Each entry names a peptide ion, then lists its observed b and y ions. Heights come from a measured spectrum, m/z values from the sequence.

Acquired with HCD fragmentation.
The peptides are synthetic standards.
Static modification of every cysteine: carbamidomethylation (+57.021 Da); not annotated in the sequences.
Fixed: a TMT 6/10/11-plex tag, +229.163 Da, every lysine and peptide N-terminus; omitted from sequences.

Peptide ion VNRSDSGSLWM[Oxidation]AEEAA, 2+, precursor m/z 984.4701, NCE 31
161.092 3 y2
290.135 3 y3
329.239 7 b1
419.177 3 y4
443.282 2 b2
516.767 2 b8++
573.309 9 b9++
599.383 2 b3
666.349 33 b10++
739.867 37 b11++
775.385 29 b12++
801.442 31 b5
839.906 61 b13++
888.474 4 b6
904.428 100 b14++
939.946 53 b15++
945.495 3 b7
1032.527 7 b8
1145.611 19 b9
1167.499 4 y11
1331.691 21 b10
1478.726 6 b11
1549.763 2 b12
1639.702 2 y15

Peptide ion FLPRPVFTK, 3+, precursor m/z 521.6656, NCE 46
372.242 13 b4++
376.276 34 y1
377.239 94 b1
410.760 2 y5++
420.768 2 b5++
477.323 41 y2
490.323 100 b2
537.337 7 y7++
543.837 2 b7++
587.375 5 b3
593.879 4 y8++
624.392 49 y3
723.460 12 y4
743.477 1 b4
820.513 30 y5
1073.667 1 y7

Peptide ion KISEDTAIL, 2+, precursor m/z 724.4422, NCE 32
245.186 4 y2
458.797 4 b4++
516.310 44 b5++
566.834 44 b6++
587.428 3 b1
602.353 100 b7++
658.895 31 b8++
700.512 1 b2
1031.614 2 b5
1132.661 2 b6
1203.698 5 b7

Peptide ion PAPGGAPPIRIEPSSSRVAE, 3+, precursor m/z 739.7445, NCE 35
148.060 17 y1
219.098 15 y2
318.166 2 y3
398.260 70 b2
416.712 2 y8++
474.267 2 y4
552.334 4 b4
572.345 23 b10++
609.356 28 b5
615.826 4 y11++
648.331 6 y6
680.393 100 b6
693.409 35 b12++
769.420 22 y14++
777.446 5 b7
785.451 9 b14++
828.967 7 b15++
832.416 71 y8
872.483 11 b16++
910.487 72 y18++
946.005 16 y19++
961.458 12 y9
1074.543 13 y10

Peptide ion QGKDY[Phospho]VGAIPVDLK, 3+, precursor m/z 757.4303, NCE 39
358.229 15 b1
376.276 50 y1
386.758 7 b3++
400.758 16 y5++
415.250 4 b2
444.271 76 b4++
457.300 1 y6++
489.360 83 y2
565.786 17 b5++
604.387 44 y3
615.320 13 b6++
643.831 49 b7++
679.349 83 b8++
703.455 14 y4
735.892 31 b9++
772.508 2 b3
800.508 100 y5
887.535 5 b4
891.466 4 b12++
913.592 5 y6
957.031 2 y13++
984.629 2 y7
1041.651 4 y8
1130.565 1 b5
1140.719 1 y9
1286.655 2 b7
1357.692 4 b8
1470.776 2 b9